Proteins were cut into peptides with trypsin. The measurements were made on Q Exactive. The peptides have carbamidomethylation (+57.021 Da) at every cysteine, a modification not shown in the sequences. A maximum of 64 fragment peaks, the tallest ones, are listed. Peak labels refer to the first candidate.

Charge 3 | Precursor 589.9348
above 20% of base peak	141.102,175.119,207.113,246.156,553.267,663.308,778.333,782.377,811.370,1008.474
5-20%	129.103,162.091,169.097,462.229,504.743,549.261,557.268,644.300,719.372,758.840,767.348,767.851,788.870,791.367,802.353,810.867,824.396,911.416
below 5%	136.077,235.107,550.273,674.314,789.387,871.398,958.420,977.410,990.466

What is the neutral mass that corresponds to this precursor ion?
The neutral mass is 1766.783 Da, from (m/z − 1.00728) × 3.

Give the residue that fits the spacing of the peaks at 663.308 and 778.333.
Between the peaks lies a gap of 115.025, matching aspartate (D), for which the residue mass is 115.027.

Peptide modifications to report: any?
Negative.

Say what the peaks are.
175.12 y1 | 246.16 y2 | 462.23 y4 | 549.26 y5 | 663.31 y6 | 778.33 y7 | 674.31 y12++ | 767.35 y14++ | 810.87 y15++ | 235.11 b2 | 791.37 b7 | 990.47 b9 | 758.84 y14-NH3++ | 802.35 y15-NH3++ | 207.11 a2 | 767.85 y14++ isotope

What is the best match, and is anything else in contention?
1. FSADRVDAQDNSSEAR: 99%

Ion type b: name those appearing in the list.
b2, b7 and b9.

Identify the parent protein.
Vesicle-associated protein 1-2 (PVA12, Q9SHC8), residues 163 to 178.

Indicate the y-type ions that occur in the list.
y1, y2, y4, y5, y6, y7, y12, y14 and y15.

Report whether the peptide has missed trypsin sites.
1, located after R5.